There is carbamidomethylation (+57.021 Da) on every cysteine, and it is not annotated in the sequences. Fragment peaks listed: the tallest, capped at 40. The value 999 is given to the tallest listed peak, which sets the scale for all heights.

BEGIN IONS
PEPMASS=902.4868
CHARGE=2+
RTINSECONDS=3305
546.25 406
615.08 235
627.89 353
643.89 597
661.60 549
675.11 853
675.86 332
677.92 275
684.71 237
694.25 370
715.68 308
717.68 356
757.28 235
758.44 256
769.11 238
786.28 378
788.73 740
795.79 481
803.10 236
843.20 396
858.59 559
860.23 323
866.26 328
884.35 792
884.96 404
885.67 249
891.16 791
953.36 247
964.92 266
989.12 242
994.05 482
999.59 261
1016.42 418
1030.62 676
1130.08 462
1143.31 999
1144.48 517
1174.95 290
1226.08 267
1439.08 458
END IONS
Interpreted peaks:
788.73 → y7
1030.62 → y9 +EL
661.60 → b6
757.28 → b7-NH3
885.67 → b8-H2O
999.59 → b9-NH3
Sequence: ATM[Oxidation]NNILELLNTIAEK, probability 0.90
Modified residues: oxidation on M3
Calculated mass: 1802.9448 Da
Precursor mass error: +7.9 ppm
Intensity explained: 16%
Protein's organism: Acetobacterium wieringae
Measured neutral mass: 1802.959 Da

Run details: The study covers Acetobacterium wieringae and Anaerotignum neopropionicum DSM 3847. Recorded for this sample: strain: Acetobacterium wieringae strain JM + Anaerotignum neopropionicum DSM 3847; material: cell pellet; treatment: carbon monoxide with 20 mM acetate; medium: basal medium with 1 mM formate, 0.1 g/L yeast extract, 20 mM acetate, CO/N2/CO2 (50:30:20) headspace; time: day 15; extract: SDS lysate, in-gel trypsin digest; fraction: gel slice 2. For digestion, trypsin was used. Fragmentation by CID; spectra measured on LTQ Orbitrap. Fragments were measured at unit resolution, so match them within 0.5 m/z.